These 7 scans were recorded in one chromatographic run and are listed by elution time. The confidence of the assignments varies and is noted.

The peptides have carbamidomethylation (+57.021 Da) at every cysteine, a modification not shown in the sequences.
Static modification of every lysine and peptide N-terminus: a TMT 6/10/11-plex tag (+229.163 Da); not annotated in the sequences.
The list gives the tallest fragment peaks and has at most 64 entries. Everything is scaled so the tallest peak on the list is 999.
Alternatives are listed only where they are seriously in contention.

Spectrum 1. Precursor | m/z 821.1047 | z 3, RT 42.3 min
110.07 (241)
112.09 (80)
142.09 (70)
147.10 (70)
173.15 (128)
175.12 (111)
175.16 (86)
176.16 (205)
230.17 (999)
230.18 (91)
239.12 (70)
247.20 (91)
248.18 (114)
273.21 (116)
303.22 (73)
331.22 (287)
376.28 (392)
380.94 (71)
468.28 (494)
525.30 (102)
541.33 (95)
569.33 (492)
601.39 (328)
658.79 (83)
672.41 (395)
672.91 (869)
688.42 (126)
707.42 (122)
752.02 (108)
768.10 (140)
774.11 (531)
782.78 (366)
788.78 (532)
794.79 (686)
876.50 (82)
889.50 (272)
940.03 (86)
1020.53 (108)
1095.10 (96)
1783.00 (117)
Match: THTPSPTS[Phospho]PKSNSPQK (confidence 50%); or THTPS[Phospho]PTSPKSNSPQK (confidence 40%)
Fragment ions (first sequence):
376.28  y1 +K
601.39  y3 +PQ
688.42  y4 +S
889.50  y6 +SN
672.41  y8++ +PK
331.22  b1 +T
468.28  b2 +H
569.33  b3 +T
1020.53  b8-H3PO4
303.22  a1
541.33  a3
110.07  immonium H
230.17  intact tag

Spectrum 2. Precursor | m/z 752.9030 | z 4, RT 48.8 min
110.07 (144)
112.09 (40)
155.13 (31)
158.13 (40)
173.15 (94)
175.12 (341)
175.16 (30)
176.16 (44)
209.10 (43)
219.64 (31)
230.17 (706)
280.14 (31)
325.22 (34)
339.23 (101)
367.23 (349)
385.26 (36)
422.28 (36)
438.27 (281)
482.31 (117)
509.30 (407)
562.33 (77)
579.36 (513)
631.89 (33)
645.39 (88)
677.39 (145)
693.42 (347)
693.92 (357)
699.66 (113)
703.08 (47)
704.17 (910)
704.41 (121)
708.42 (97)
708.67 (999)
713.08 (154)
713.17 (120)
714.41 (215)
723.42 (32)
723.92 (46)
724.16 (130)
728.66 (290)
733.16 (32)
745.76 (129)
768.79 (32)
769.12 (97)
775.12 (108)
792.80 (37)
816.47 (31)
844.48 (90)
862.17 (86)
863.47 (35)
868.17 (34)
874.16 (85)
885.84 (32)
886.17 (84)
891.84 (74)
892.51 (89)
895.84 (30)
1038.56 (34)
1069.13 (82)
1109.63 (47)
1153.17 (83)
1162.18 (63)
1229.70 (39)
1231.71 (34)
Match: HAAPAPSAKS[Phospho]S[Phospho]PSKHQPPPIR (confidence 65%); or HAAPAPSAKSS[Phospho]PS[Phospho]KHQPPPIR (confidence 15%); or HAAPAPS[Phospho]AKSS[Phospho]PSKHQPPPIR (confidence 10%); or HAAPAPSAKS[Phospho]SPS[Phospho]KHQPPPIR (confidence 5%)
Fragment ions (first sequence):
175.12  y1 +R
385.26  y3 +PI
482.31  y4 +P
579.36  y5 +P
844.48  y7 +HQ
693.42  y10++ +PSK
367.23  b1 +H
438.27  b2 +A
219.64  b2++
509.30  b3 +A
677.39  b5 +PA
645.39  b9++
562.33  y5-NH3
339.23  a1
110.07  immonium H
112.09  immonium R-NH3
230.17  intact tag
693.92  y10++ 13C

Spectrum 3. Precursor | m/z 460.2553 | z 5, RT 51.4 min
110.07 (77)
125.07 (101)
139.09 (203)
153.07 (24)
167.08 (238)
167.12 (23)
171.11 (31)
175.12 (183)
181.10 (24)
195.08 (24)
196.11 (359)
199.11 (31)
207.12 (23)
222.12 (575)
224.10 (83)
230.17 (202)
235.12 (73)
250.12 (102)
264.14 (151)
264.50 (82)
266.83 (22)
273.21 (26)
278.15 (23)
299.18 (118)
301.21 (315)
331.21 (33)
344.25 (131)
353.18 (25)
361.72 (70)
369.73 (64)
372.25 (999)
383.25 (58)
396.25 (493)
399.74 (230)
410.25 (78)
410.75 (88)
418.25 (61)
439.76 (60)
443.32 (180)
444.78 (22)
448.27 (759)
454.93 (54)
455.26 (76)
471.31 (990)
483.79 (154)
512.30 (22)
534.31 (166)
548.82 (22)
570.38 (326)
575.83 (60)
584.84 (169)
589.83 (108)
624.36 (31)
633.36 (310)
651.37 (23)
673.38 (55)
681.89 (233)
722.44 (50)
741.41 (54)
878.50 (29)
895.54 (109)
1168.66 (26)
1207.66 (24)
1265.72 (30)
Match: AAVVTS[Phospho]PPPTTAPHKER (confidence 90%); or AAVVT[Phospho]SPPPTTAPHKER (confidence 10%)
Monoisotopic mass: 2296.2346 Da
Precursor mass error: +2.4 ppm
Fragment ions (first sequence):
175.12  y1 +R
331.21  y3++ +KE
399.74  y4++ +H
266.83  y4+++
895.54  y5 +P
448.27  y5++
299.18  y5+++
483.79  y6++ +A
534.31  y7++ +T
1168.66  y8 +T
584.84  y8++
1265.72  y9 +P
633.36  y9++
681.89  y10++ +P
454.93  y10+++
301.21  b1 +A
372.25  b2 +A
471.31  b3 +V
570.38  b4 +V
878.50  y5-NH3
439.76  y5-NH3++
575.83  y8-H2O++
624.36  y9-H2O++
673.38  y10-NH3++
273.21  a1
344.25  a2
443.32  a3
171.11  int. AV
181.10  int. PT-H2O
199.11  int. PT
207.12  int. PH-CO
235.12  int. PH
110.07  immonium H
230.17  intact tag
455.26  y10+++ 13C

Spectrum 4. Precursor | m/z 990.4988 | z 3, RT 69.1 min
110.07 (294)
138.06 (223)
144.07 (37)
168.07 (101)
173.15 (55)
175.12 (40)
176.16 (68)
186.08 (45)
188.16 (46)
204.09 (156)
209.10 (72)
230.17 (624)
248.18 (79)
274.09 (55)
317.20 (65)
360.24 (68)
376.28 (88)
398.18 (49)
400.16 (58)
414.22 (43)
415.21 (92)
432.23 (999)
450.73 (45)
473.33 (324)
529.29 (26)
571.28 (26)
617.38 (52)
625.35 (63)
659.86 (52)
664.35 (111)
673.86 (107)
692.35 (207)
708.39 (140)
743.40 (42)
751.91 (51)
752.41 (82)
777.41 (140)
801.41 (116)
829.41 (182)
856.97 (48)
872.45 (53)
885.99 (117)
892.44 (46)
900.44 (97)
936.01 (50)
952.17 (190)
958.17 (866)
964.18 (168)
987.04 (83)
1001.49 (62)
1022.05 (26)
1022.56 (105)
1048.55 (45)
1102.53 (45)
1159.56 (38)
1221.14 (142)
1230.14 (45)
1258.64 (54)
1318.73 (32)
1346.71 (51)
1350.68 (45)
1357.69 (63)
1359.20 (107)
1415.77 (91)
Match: SDPYHATTGPLSPS[Phospho]KDCGSPK (confidence 99%)
Monoisotopic mass: 2968.4610 Da
Precursor mass error: +4.6 ppm
Fragment ions:
376.28  y1 +K
473.33  y2 +P
617.38  y4 +GS
777.41  y5 +C
892.44  y6 +D
625.35  y7++ +K
317.20  b1 +S
432.23  b2 +D
529.29  b3 +P
692.35  b4 +Y
829.41  b5 +H
415.21  b5++
900.44  b6 +A
450.73  b6++
1001.49  b7 +T
1102.53  b8 +T
1159.56  b9 +G
1318.73  y8-H3PO4
659.86  y8-H3PO4++
1415.77  y9-H3PO4
708.39  y9-H3PO4++
751.91  y10-H3PO4++
856.97  y12-H3PO4++
936.01  y14-H3PO4++
1022.05  y16-H3PO4++
414.22  b2-H2O
571.28  b9-H2O++
664.35  a4
801.41  a5
872.45  a6
209.10  int. HA
398.18  int. PYH
110.07  immonium H
230.17  intact tag
752.41  y10-H3PO4++ 13C

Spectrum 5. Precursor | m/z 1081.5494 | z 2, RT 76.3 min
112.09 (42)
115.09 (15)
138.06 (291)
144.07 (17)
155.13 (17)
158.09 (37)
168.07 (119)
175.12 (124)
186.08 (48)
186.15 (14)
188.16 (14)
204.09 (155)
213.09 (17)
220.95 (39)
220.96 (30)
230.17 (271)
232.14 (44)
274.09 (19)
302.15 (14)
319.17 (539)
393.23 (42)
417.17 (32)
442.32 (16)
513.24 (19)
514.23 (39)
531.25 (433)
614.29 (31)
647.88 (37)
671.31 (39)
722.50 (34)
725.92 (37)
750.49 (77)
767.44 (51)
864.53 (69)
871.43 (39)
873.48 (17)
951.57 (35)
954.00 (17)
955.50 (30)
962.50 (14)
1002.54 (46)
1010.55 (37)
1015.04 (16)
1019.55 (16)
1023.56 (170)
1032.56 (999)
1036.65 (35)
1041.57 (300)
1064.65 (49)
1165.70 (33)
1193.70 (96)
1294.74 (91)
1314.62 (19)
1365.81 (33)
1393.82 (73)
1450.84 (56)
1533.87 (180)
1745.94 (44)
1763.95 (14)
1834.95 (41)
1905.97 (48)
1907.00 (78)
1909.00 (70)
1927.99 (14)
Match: YKNSLETVGT[Phospho]PDSGR (confidence 99%)
Monoisotopic mass: 2161.0822 Da
Precursor mass error: +0.9 ppm
Fragment ions:
175.12  y1 +R
232.14  y2 +G
319.17  y3 +S
531.25  y5 +PD
393.23  b1 +Y
750.49  b2 +K
864.53  b3 +N
951.57  b4 +S
1064.65  b5 +L
1193.70  b6 +E
1294.74  b7 +T
647.88  b7++
1393.82  b8 +V
1450.84  b9 +G
725.92  b9++
158.09  y1-NH3
302.15  y3-NH3
417.17  y4-NH3
513.24  y5-H2O
514.23  y5-NH3
614.29  y6-H3PO4
671.31  y7-H3PO4
871.43  y9-H3PO4
1314.62  y13-H3PO4
1533.87  b10-H3PO4
767.44  b10-H3PO4++
1745.94  b12-H3PO4
873.48  b12-H3PO4++
722.50  a2
1036.65  a5
1165.70  a6
1365.81  a8
1032.56  p-H3PO4++
213.09  int. PD
112.09  immonium R-NH3
230.17  intact tag

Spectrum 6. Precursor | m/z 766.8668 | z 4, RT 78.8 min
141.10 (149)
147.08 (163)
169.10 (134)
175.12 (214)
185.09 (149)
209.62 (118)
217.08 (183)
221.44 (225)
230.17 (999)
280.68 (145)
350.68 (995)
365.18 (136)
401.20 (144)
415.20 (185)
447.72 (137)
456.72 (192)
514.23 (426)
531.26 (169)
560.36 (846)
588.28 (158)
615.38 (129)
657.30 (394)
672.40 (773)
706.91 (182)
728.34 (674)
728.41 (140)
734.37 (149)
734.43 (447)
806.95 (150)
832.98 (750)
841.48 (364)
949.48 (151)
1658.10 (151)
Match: EGDGS[Phospho]ATTDAAPATS[Phospho]PKAEEPSK (confidence 70%); or EGDGSAT[Phospho]TDAAPATS[Phospho]PKAEEPSK (confidence 10%); or EGDGSATT[Phospho]DAAPATS[Phospho]PKAEEPSK (confidence 5%)
Fragment ions (first sequence):
560.36  y3 +PSK
280.68  y3++
672.40  y8++
531.26  b3 +EGD
588.28  b4 +G
706.91  y9-H3PO4++
841.48  y12-H3PO4++
657.30  b5-H3PO4
728.34  b6-H3PO4
230.17  intact tag

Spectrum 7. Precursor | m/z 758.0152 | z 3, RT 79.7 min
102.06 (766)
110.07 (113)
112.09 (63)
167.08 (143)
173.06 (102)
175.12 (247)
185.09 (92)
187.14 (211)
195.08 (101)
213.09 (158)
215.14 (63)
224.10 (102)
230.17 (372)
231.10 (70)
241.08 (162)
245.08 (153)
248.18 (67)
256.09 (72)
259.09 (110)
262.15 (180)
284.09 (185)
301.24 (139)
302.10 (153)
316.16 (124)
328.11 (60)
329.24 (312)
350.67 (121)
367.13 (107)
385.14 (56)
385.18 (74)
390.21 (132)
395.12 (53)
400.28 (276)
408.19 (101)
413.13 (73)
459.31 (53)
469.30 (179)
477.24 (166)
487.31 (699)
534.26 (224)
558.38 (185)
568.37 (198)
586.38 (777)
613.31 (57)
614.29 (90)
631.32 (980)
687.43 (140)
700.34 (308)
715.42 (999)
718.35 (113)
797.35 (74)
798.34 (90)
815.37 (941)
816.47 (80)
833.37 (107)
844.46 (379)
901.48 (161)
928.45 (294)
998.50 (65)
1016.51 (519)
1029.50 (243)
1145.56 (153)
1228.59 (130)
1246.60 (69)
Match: VASVEEGDETLDS[Phospho]PGSQSR (confidence 99%)
Monoisotopic mass: 2271.0107 Da
Precursor mass error: +5.8 ppm
Fragment ions:
175.12  y1 +R
262.15  y2 +S
390.21  y3 +Q
477.24  y4 +S
534.26  y5 +G
631.32  y6 +P
316.16  y6++
329.24  b1 +V
400.28  b2 +A
487.31  b3 +S
586.38  b4 +V
715.42  b5 +E
844.46  b6 +E
901.48  b7 +G
1016.51  b8 +D
1145.56  b9 +E
1246.60  b10 +T
613.31  y6-H2O
614.29  y6-NH3
700.34  y7-H3PO4
350.67  y7-H3PO4++
815.37  y8-H3PO4
408.19  y8-H3PO4++
928.45  y9-H3PO4
1029.50  y10-H3PO4
469.30  b3-H2O
568.37  b4-H2O
998.50  b8-H2O
1228.59  b10-H2O
301.24  a1
459.31  a3
558.38  a4
687.43  a5
816.47  a6
173.06  int. GD
187.14  int. TL-CO
213.09  int. ET-H2O
215.14  int. TL
231.10  int. ET
241.08  int. EE-H2O
245.08  int. DE
259.09  int. EE
284.09  int. EGD-H2O
302.10  int. EGD
102.06  immonium E
112.09  immonium R-NH3
230.17  intact tag

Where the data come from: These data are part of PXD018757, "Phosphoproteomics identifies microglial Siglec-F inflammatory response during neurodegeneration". Species sampled: Mus musculus. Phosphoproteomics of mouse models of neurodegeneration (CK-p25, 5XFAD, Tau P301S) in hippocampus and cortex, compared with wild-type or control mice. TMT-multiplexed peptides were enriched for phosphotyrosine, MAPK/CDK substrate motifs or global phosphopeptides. Sample conditions: method: TMT labelled, phosphopeptide enrichment, LC-MS/MS. Proteins were subjected to digestion with trypsin. Precursor fragmentation: HCD.